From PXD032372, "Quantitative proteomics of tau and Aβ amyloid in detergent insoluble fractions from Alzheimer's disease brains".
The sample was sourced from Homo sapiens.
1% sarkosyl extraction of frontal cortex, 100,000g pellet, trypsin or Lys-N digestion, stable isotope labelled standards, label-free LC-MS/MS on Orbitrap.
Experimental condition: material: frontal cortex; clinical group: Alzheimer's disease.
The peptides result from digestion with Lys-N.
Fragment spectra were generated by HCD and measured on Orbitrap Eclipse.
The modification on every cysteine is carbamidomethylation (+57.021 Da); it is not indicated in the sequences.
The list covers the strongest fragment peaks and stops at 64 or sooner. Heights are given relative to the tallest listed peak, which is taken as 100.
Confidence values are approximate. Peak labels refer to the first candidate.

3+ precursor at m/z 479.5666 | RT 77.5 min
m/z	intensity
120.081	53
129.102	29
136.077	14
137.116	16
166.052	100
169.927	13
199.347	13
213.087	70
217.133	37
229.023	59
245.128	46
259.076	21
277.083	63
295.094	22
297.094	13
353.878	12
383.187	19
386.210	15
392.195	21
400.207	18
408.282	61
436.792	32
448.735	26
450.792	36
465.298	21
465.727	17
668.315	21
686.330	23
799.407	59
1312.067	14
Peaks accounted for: 166.05 is y1 +M(ox); 295.09 is y2 +E; 686.33 is b6; 799.41 is b7 +I; 400.21 is b7^2; 448.74 is b8^2 +P; 277.08 is y2-H2O; 668.32 is b6-H2O; 120.08 is imm(F)
Peptide: KGHEFSIPFVEM(ox) (confidence 90%)
Elemental formula: C66H97N15O19S
Theoretical neutral mass: 1435.6806 Da
Error: -1.8 ppm
Bonds covered: 5 of 11
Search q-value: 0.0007
Protein: Tenascin-R (TNR, Q92752)
Position in protein: 1327-1338
Species: Homo sapiens
Order taken from the database: K1-S6, F9-V10